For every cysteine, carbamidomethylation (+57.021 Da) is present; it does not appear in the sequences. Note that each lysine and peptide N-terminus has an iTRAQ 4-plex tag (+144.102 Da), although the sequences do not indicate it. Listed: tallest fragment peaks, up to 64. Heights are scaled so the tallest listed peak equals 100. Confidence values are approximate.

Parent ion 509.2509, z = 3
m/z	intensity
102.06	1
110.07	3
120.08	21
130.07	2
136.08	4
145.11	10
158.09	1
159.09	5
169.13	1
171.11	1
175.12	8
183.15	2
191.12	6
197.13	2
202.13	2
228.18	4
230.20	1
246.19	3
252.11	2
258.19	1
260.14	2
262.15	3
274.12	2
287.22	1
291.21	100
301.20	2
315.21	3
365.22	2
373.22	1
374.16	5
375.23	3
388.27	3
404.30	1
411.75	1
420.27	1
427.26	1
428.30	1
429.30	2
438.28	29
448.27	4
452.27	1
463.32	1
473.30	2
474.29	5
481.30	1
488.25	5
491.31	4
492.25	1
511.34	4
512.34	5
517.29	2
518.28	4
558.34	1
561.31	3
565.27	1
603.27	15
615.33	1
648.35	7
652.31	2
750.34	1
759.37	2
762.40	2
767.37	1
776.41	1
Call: DLDDFQSWLSR
Confidence in the match: 99%
Modifications: only the fixed ones | Elemental formula: C65[13C]3H100N17[15N]O22 | Theoretical neutral mass: 1524.7331 Da | Cleavages seen: 10 of 10 | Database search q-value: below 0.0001 | Species: Mus musculus | Observed mass: 1524.731 Da | Residues whose order the peaks leave open: none
Interpreted peaks: [(175.12, "y1"), (262.15, "y2"), (375.23, "y3"), (561.31, "y4"), (648.35, "y5"), (776.41, "y6"), (260.14, "b1"), (373.22, "b2"), (488.25, "b3"), (603.27, "b4"), (750.34, "b5"), (158.09, "y1-NH3"), (759.37, "y6-NH3"), (120.08, "imm F"), (159.09, "imm W"), (145.11, "whole tag")]

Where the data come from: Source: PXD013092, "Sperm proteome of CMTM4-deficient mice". The sample is from Mus musculus. Recorded for this sample: material: sperm; itraq mix: Cmtm4 knockout and wild type. Enzyme used for proteolysis: trypsin. Instrument = Q Exactive.